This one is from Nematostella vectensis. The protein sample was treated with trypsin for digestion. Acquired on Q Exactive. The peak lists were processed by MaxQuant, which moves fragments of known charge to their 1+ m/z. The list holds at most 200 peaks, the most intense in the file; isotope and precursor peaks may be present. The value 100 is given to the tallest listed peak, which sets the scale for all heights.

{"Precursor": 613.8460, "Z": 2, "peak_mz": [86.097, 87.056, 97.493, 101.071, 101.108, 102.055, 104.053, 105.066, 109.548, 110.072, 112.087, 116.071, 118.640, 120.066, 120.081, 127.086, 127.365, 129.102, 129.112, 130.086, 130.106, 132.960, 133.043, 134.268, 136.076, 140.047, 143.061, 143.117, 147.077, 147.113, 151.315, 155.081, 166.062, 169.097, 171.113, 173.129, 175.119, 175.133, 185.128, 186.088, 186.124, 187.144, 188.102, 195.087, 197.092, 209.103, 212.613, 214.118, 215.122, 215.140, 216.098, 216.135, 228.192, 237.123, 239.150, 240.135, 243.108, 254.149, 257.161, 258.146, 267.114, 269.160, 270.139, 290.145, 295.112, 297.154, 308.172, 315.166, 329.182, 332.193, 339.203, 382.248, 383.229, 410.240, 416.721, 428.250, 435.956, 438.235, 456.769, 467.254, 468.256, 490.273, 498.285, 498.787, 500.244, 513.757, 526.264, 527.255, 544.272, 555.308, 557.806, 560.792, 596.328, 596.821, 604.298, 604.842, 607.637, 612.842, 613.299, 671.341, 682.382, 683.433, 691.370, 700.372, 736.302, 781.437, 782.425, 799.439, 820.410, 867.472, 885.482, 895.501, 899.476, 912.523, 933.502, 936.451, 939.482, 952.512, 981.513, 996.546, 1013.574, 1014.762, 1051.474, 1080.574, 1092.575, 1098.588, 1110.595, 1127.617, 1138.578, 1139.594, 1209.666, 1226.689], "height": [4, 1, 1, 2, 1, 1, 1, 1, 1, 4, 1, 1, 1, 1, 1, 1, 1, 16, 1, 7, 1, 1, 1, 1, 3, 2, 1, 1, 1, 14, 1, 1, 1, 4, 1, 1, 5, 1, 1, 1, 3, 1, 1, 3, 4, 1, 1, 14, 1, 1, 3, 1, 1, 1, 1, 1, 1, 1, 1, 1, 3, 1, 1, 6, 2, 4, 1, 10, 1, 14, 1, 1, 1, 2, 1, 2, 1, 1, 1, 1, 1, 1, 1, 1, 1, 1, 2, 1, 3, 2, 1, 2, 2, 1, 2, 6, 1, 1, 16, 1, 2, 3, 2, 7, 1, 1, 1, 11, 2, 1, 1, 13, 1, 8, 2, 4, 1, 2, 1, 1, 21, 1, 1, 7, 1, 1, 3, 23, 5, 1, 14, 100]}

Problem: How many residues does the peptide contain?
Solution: 11 residues long.

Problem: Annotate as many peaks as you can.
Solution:
147.113: y(1) +K
332.193: y(3) +GQ
544.272: y(5) +PD
700.372: y(6) +R
799.439: y(7) +V
912.523: y(8) +L
456.769: y(8)++
1013.574: y(9) +T
1127.617: y(10) +N
214.118: b(2) +VN
315.166: b(3) +T
428.250: b(4) +L
895.501: b(8)
952.512: b(9) +G
1080.574: b(10) +Q
129.102: y(1)-H2O
130.086: y(1)-NH3
257.161: y(2)-H2O
258.146: y(2)-NH3
526.264: y(5)-H2O
781.437: y(7)-H2O
996.546: y(9)-NH3
498.285: y(9)-H2O++
1110.595: y(10)-NH3
555.308: y(10)-H2O++
197.092: b(2)-NH3
297.154: b(3)-H2O
410.240: b(4)-H2O
186.124: a(2)
604.842: prec-H2O++
1226.689: prec
186.088: int. GQ
187.144: int. TL-CO
188.102: int. NT-CO
215.140: int. TL
216.098: int. NT
329.182: int. NTL
468.256: int. VRPD
86.097: immonium L/I
87.056: immonium N
101.071: immonium Q
101.108: immonium K
112.087: immonium R-NH3
129.112: immonium R
130.106: y(1)-H2O 13C
215.122: b(2) 13C
498.787: y(9)-H2O++ 13C

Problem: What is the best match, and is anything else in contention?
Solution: VNTLVRPDGQK
Estimated confidence: confident, 99%

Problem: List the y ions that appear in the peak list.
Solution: y1, y3, y5, y6, y7, y8, y9 and y10.